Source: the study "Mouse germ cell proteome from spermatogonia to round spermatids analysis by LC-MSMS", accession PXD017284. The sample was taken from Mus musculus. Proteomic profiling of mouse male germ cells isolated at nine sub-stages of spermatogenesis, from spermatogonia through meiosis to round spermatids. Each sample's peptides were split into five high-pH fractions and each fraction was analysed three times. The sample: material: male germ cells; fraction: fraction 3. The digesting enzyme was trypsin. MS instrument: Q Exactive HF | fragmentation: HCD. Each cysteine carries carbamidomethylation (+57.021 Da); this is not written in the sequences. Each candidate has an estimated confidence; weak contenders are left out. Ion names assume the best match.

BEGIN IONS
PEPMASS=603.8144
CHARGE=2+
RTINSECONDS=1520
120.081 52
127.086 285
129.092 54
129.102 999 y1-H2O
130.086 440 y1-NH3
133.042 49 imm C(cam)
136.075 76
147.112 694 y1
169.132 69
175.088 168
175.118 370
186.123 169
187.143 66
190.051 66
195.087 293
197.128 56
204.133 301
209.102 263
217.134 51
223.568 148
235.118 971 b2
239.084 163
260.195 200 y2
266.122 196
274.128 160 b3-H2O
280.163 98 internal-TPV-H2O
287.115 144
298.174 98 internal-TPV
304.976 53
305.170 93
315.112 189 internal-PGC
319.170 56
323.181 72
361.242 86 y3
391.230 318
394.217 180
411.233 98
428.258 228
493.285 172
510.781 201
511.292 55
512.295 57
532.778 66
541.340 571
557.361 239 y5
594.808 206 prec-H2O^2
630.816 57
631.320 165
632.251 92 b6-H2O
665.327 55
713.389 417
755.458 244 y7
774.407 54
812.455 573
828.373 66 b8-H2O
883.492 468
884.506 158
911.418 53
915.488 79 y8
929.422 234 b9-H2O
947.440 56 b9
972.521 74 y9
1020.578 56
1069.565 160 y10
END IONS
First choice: HPGCPTPVTIK
Probability: 99%
Not ruled out: n/a
Modifications: only the fixed ones
Chemical formula: C53H87N15O15S
Theoretical neutral mass: 1205.6227 Da
Mass error: -7.0 ppm
Bond coverage: 8 of 10
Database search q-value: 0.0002
Likely co-fragmented peptide: KGHAVGDIPGVR/2 at m/z 603.34, with y1 175.118, b2 186.123, b3 323.181, b4 394.217, y4 428.258, b5 493.285, y5 541.340, b7 665.327, y7 713.389, y8 812.455, y9 883.492